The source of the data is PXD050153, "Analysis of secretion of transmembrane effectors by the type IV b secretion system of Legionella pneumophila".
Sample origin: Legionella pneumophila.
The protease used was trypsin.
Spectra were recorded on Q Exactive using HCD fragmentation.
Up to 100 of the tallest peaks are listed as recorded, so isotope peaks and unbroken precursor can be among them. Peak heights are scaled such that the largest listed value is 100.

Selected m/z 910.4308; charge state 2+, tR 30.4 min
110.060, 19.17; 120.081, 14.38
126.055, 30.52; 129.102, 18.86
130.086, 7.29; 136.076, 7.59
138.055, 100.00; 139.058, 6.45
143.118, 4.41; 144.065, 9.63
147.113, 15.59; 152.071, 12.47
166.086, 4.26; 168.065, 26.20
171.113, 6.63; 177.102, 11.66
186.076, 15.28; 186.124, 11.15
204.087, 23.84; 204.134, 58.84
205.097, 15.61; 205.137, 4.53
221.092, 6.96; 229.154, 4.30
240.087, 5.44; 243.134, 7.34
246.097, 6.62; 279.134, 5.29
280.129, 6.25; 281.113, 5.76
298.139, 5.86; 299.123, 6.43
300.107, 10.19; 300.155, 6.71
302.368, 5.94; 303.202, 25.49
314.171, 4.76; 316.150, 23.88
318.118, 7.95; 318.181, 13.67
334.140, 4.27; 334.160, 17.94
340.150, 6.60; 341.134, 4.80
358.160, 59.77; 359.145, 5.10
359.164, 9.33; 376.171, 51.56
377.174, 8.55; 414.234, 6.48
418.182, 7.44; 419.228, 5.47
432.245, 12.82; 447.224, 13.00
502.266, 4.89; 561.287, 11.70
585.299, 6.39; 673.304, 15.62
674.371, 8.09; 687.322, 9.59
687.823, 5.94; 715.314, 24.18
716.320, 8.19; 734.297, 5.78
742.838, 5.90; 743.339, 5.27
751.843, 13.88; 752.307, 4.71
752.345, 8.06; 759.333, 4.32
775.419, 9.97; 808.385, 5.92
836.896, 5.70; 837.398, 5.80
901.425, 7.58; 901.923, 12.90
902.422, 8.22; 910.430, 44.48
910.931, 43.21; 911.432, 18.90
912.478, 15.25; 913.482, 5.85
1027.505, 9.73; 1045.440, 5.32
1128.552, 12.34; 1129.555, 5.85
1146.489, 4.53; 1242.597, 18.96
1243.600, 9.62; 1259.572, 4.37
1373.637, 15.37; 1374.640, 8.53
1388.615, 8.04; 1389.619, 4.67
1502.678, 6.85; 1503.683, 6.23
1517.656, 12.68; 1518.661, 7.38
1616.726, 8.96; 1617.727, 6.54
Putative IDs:
1. FGIEMNTDHTLEEVGK - 99%
Modified residues: none
Chemical formula: C78H122N20O28S
Share of listed intensity explained: 57%
Measured neutral mass: 1818.847 Da
Residues whose order the peaks leave open: none
Peak annotations:
358.160 → internal EEV
204.134 → y2
910.430 → parent^2+
910.931 → parent^2+ 13C
303.202 → y3
1242.597 → y11
911.432 → parent^2+ 13C2
129.102 → y1-18
205.097 → b2
147.113 → y1
1373.637 → y12
912.478 → y8
120.081 → imm. F
751.843 → y13^2+
318.181 → b3
447.224 → b4
901.923 → parent-17^2+
432.245 → y4
1517.656 → b13
1128.552 → y10
561.287 → y5
177.102 → a2
186.124 → y2-18
775.419 → y7
1027.505 → y9
1243.600 → y11 13C
687.322 → y12^2+
359.164 → internal EEV 13C
1616.726 → b14
1374.640 → y12 13C
902.422 → parent-17^2+ 13C
674.371 → y6
752.345 → y13^2+ 13C
1388.615 → b12
901.425 → parent-18^2+
1518.661 → b13 13C
130.086 → y1-17
1502.678 → y13
300.155 → internal GIE
340.150 → internal EEV-18
1617.727 → b14 13C
414.234 → y4-18
1503.683 → y13 13C
687.823 → y12^2+ 13C
808.385 → y14^2+
742.838 → y13-18^2+
913.482 → y8 13C
1129.555 → y10 13C
837.398 → y15^2+ 13C
836.896 → y15^2+
419.228 → a4
1045.440 → b9
743.339 → y13-18^2+ 13C
1389.619 → b12 13C
1146.489 → b10
205.137 → y2 13C
1259.572 → b11
759.333 → b13^2+